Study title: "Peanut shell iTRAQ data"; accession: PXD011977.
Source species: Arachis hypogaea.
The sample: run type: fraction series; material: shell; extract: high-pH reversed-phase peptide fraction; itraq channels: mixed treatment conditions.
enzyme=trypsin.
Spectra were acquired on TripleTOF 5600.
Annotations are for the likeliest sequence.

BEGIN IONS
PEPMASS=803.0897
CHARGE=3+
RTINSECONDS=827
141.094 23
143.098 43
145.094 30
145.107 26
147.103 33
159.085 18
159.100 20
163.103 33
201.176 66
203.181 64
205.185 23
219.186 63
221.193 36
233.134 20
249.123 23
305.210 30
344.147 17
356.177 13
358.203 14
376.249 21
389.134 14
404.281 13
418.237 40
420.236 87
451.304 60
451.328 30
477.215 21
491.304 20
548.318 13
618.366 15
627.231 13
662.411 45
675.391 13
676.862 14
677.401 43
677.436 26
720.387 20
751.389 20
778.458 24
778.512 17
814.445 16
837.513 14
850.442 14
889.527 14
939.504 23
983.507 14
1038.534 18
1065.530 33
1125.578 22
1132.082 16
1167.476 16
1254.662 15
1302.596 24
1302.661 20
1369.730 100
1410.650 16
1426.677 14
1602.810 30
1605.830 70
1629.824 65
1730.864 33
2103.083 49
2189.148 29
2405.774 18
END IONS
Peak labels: 677.401 y3 +PEK[+304.2054] | 778.458 y4 +T | 1038.534 y6 +ME | 1426.677 y9 +SWD | 420.236 b1 +[+304.2054]-D | 491.304 b3 2+ +K[+304.2054]E | 1369.730 b6 +SWD | 1629.824 b8 +ME | 1730.864 b9 +T | 676.862 b6-NH3 2+ | 305.210 whole tag
Candidate: [+304.2054]-DK[+304.2054]ESWDMETPEK[+304.2054], probable
Chemical formula: C84[13C]21H167N24[15N]3O34S; Matched intensity: 24%; Backbone bonds with an ion: 5 of 11; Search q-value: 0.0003